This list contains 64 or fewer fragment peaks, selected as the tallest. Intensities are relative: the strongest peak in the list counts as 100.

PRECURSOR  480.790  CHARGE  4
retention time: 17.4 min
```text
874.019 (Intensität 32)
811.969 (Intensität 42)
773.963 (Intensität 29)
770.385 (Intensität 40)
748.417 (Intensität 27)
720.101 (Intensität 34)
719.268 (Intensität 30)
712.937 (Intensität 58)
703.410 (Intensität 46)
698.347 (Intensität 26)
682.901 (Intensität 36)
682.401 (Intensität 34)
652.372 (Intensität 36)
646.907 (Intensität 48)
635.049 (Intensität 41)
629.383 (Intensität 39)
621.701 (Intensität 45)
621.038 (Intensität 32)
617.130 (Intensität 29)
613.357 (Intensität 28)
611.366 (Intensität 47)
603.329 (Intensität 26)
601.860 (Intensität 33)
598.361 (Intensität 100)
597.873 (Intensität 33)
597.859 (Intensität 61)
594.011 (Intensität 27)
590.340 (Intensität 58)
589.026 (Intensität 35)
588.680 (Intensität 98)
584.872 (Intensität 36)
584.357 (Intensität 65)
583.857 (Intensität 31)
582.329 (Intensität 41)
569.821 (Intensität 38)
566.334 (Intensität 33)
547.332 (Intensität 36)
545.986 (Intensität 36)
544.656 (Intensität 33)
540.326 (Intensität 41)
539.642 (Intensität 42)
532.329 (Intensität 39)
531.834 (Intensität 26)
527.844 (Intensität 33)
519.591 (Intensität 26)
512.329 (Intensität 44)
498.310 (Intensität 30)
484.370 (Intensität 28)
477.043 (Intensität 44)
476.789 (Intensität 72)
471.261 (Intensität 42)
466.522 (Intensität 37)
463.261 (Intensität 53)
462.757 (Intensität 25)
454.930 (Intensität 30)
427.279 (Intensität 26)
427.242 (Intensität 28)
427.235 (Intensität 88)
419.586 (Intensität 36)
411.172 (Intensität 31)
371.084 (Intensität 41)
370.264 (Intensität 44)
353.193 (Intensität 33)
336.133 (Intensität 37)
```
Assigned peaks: 629.383 is y5, 471.261 is y8(2+) +TNP, 588.680 is y16(3+), 427.242 is b4, 540.326 is b5 +L, 611.366 is b6 +A, 597.859 is b11(2+), 703.410 is b13(2+) +PN, 427.279 is y3-17, 498.310 is y4-17, 462.757 is y8-17(2+), 590.340 is y10-17(2+), 682.401 is y12-17(2+), 874.019 is y16-17(2+), 531.834 is b10-18(2+), 532.329 is b10-17(2+), 512.329 is a5, 682.901 is y12-17(2+) M+1
Peptide candidates: {"RAAQLAIRVTNPNARLR": 0.99}
Mods: none
Formula: C81H146N32O22
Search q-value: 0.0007
Organism: Mus musculus
Measured neutral mass: 1919.131 Da

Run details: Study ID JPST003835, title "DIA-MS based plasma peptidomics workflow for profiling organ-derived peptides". The sample originates from Mus musculus. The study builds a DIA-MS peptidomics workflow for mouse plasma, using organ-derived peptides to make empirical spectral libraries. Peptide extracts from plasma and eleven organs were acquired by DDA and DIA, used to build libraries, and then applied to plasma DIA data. Experimental condition: material: liver; extract: endogenous peptide extract. No protease was used to prepare these peptides. Instrument | timsTOF HT.